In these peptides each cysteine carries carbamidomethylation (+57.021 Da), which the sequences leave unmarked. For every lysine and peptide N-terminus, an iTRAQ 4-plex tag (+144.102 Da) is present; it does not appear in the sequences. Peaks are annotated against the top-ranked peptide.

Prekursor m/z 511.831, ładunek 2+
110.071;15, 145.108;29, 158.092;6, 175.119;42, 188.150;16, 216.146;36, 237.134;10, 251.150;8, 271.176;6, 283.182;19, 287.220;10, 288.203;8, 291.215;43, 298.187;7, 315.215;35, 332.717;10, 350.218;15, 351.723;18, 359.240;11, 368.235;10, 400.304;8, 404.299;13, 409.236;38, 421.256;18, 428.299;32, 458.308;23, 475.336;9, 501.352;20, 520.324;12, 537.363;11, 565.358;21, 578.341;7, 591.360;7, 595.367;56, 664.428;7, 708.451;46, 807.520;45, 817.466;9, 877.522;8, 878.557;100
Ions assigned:
y1	175.119
y2	288.203
y3	359.240
y4	458.308
y5	595.367
y5^2	298.187
y6	708.451
y7	807.520
b1	216.146
b2	315.215
b3	428.299
b4	565.358
b4^2	283.182
b5	664.428
b5^2	332.717
b6^2	368.235
y1-NH3	158.092
y2-NH3	271.176
y5-NH3	578.341
a1	188.150
a2	287.220
a3	400.304
a4	537.363
HV internal	237.134
LH internal	251.150
VLH internal	350.218
LHVA internal	421.256
immonium H	110.071
whole tag	145.108
Sequences that fit: {"AVLHVALR": 0.99}
PTMs: only the fixed ones
Elemental formula: C44[13C]3H83N14[15N]O10
Theoretical neutral mass: 1021.6518 Da
Precursor neutral mass: 1021.647 Da
Order not fixed by the main ion series: none

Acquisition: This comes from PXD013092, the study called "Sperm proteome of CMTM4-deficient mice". The analysed material came from Mus musculus. Recorded for this sample: material: sperm; itraq mix: Cmtm4 knockout and wild type. The peptides come from proteins digested with trypsin. MS/MS acquired on Q Exactive.